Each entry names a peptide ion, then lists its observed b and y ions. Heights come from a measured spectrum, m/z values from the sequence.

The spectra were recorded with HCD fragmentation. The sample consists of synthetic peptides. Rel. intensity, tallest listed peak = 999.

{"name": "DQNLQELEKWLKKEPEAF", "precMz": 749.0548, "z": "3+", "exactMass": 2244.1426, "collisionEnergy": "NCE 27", "msms": [[166.086, 357, "y1"], [237.123, 143, "y2"], [244.093, 714, "b2"], [358.136, 214, "b3"], [463.219, 143, "y4"], [471.220, 285, "b4"], [638.358, 143, "y10 2+"], [759.422, 143, "y12 2+"], [823.943, 214, "y13 2+"], [848.451, 143, "y7"], [887.972, 500, "y14 2+"], [944.514, 357, "y15 2+"], [1001.536, 999, "y16 2+"], [1005.021, 143, "b16 2+"], [1040.539, 143, "b17 2+"]]}

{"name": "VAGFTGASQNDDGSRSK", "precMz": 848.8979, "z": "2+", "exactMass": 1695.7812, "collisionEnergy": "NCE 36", "msms": [[171.113, 420, "b2"], [228.134, 659, "b3"], [234.145, 40, "y2"], [375.203, 80, "b4"], [390.246, 30, "y3"], [534.299, 999, "y5"], [547.247, 100, "y10 2+"], [582.766, 90, "y11 2+"], [611.276, 180, "y12 2+"], [649.326, 529, "y6"], [661.800, 290, "y13 2+"], [735.334, 90, "y14 2+"], [763.845, 140, "y15 2+"], [764.353, 320, "y7"], [799.364, 80, "y16 2+"], [878.396, 539, "y8"], [1006.455, 280, "y9"], [1093.487, 979, "y10"], [1164.524, 390, "y11"], [1221.545, 949, "y12"], [1322.593, 589, "y13"], [1469.661, 30, "y14"], [1526.683, 110, "y15"]]}

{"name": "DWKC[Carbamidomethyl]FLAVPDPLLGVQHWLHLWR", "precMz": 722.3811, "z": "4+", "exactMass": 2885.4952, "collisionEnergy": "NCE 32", "msms": [[175.119, 80, "y1"], [302.114, 30, "b2"], [361.198, 70, "y2"], [425.699, 40, "b6 2+"], [461.218, 60, "b7 2+"], [474.282, 70, "y3"], [524.285, 50, "y7 2+"], [552.316, 150, "y13 3+"], [590.239, 30, "b4"], [611.341, 160, "y4"], [623.009, 50, "y15 3+"], [637.849, 30, "y9 2+"], [666.360, 240, "y10 2+"], [722.902, 300, "y11 2+"], [724.425, 110, "y5"], [737.308, 60, "b5"], [779.444, 110, "y12 2+"], [827.970, 999, "y13 2+"], [850.392, 70, "b6"], [885.484, 100, "y14 2+"], [910.505, 130, "y6"], [921.429, 320, "b7"], [934.010, 500, "y15 2+"], [983.544, 20, "y16 2+"], [1020.497, 110, "b8"], [1047.563, 160, "y7"], [1175.622, 120, "y8"], [1274.691, 40, "y9"], [1331.712, 170, "y10"], [1444.796, 40, "y11"]]}

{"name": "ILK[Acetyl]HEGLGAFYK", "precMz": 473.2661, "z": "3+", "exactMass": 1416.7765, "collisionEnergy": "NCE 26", "msms": [[147.113, 80, "y1"], [227.175, 80, "b2"], [267.674, 20, "b4 2+"], [310.176, 90, "y2"], [332.195, 30, "b5 2+"], [360.706, 40, "b6 2+"], [397.281, 20, "b3"], [457.245, 70, "y3"], [481.277, 20, "b9 2+"], [511.259, 220, "y9 2+"], [528.282, 30, "y4"], [534.340, 20, "b4"], [585.303, 250, "y5"], [596.311, 999, "y10 2+"], [652.854, 979, "y11 2+"], [698.387, 40, "y6"], [720.404, 90, "b6"], [755.409, 130, "y7"], [833.488, 20, "b7"], [884.451, 130, "y8"], [961.547, 40, "b9"], [1021.510, 150, "y9"], [1108.615, 20, "b10"]]}

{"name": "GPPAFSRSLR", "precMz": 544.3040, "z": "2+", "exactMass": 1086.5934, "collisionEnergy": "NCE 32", "msms": [[155.081, 999, "b2"], [175.119, 999, "y1"], [515.793, 333, "y9 2+"], [836.474, 666, "y7"], [913.489, 333, "b9"], [933.526, 666, "y8"]]}

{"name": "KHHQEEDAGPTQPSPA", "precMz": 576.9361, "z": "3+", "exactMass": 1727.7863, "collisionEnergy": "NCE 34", "msms": [[187.108, 999, "y2"], [266.161, 40, "b2"], [274.140, 30, "y3"], [371.193, 70, "y4"], [403.220, 20, "b3"], [488.218, 20, "b8 2+"], [516.728, 110, "b9 2+"], [531.279, 10, "b4"], [565.255, 50, "b10 2+"], [615.779, 110, "b11 2+"], [660.321, 10, "b5"], [679.808, 250, "b12 2+"], [728.334, 20, "b13 2+"], [771.850, 60, "b14 2+"], [904.391, 40, "b7"], [975.428, 40, "b8"], [1032.449, 70, "b9"], [1358.608, 10, "b12"]]}

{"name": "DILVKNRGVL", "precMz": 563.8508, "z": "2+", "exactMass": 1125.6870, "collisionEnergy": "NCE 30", "msms": [[132.102, 81, "y1"], [229.118, 837, "b2"], [342.202, 756, "b3"], [343.719, 108, "y6 2+"], [393.253, 324, "y7 2+"], [420.259, 27, "b7 2+"], [441.271, 135, "b4"], [448.769, 81, "b8 2+"], [449.795, 999, "y8 2+"], [498.303, 189, "b9 2+"], [506.337, 351, "y9 2+"], [558.336, 378, "y5"], [686.431, 972, "y6"], [785.499, 783, "y7"], [898.583, 459, "y8"]]}

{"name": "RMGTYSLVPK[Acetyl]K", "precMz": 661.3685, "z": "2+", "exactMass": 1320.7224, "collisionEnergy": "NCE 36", "msms": [[147.113, 120, "y1"], [317.218, 370, "y2"], [414.271, 999, "y3"], [513.340, 30, "y4"], [609.281, 30, "b5"], [696.313, 180, "b6"], [809.397, 579, "b7"], [908.466, 759, "b8"], [1005.519, 30, "b9"], [1175.624, 60, "b10"]]}

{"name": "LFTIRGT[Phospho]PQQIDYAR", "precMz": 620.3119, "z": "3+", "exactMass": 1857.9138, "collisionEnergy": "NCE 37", "msms": [[175.119, 559, "y1"], [246.156, 100, "y2"], [261.160, 330, "b2"], [362.207, 100, "b3"], [409.219, 999, "y3"], [524.246, 619, "y4"], [631.393, 100, "b5"], [637.330, 589, "y5"], [688.414, 140, "b6"], [765.389, 619, "y6"], [799.888, 200, "y13 2+"], [893.448, 370, "y7"], [990.500, 819, "y8"], [1094.539, 80, "b9"]]}